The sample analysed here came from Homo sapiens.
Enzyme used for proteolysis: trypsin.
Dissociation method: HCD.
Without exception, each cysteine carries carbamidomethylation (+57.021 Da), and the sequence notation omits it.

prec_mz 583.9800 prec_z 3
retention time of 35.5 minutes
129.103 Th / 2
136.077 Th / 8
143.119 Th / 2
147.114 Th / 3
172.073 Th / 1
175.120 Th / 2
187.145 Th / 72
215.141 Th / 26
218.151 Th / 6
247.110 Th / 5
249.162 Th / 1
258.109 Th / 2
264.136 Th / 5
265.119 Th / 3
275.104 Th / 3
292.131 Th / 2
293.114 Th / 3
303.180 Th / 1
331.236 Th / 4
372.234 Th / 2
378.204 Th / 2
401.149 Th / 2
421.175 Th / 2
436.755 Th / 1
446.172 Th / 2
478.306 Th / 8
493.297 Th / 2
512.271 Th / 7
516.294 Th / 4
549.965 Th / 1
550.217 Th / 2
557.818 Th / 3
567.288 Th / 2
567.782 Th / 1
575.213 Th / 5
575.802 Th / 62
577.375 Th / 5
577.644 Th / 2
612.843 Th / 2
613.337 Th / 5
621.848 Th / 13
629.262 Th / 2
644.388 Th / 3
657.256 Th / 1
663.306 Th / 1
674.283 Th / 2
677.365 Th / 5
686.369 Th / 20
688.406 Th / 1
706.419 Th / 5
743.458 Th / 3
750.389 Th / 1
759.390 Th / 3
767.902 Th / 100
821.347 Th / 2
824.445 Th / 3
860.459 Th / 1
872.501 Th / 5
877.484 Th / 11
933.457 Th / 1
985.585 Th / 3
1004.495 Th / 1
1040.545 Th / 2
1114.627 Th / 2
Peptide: TIYEQELKDLAAQVK isolated at M+1
ID confidence: 90%
PTMs: none | Chemical formula: C78H129N19O26 | Intensity explained: 62% | Protein match: Keratin, type II cytoskeletal 80 (KRT80, Q6KB66) | Protein's organism: Homo sapiens | Precursor neutral mass: 1748.918 Da (M+1 peak) | Residues whose order the peaks leave open: K8-V14
Peak labels:
- imm. Y, 136.08
- y1, 147.11
- a2, 187.15
- b2, 215.14
- b3, 378.20
- y8(2+), 436.76
- y9(2+), 493.30
- y13(3+), 512.27
- y14(3+), 549.97
- y10(2+), 557.82
- prec-18(3+), 577.64
- y11-18(2+), 612.84
- y11-17(2+), 613.34
- y11(2+), 621.85
- y12-18(2+), 677.37
- y12(2+), 686.37
- y13-17(2+), 759.39
- y13(2+), 767.90
- y14(2+), 824.45
- y8, 872.50
- y9, 985.59
- y10, 1114.63